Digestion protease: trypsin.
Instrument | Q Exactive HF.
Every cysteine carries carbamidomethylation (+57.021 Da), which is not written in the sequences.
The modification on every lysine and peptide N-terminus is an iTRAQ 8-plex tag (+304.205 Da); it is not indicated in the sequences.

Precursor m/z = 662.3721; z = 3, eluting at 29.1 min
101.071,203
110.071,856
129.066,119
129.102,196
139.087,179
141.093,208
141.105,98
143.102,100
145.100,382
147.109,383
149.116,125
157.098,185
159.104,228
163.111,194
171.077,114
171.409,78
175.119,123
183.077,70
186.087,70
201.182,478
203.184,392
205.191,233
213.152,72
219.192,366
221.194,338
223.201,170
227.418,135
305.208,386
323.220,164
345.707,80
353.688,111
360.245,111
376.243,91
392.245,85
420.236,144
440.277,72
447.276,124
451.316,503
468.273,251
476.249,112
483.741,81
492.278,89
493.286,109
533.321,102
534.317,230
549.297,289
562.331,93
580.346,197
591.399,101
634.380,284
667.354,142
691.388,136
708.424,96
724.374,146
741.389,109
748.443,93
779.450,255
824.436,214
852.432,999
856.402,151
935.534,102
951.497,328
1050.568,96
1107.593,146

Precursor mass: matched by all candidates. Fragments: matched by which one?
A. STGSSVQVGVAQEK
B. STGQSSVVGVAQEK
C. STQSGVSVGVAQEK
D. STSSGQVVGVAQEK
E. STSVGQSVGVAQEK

Option D: STSSGQVVGVAQEK.

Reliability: 99%
Ion assignments:
  852.43 b6
  451.32 y1
  305.21 cleaved tag
  951.50 b7
  779.45 y4
  468.27 y6 2+
  824.44 a6
  101.07 immonium Q
  580.35 y2
  724.37 b5
  1107.59 b9
  667.35 b4
  691.39 y3-NH3
  493.29 b2
  935.53 y6
  708.42 y3
  1050.57 b8
  392.25 b1
  345.71 y3-H2O 2+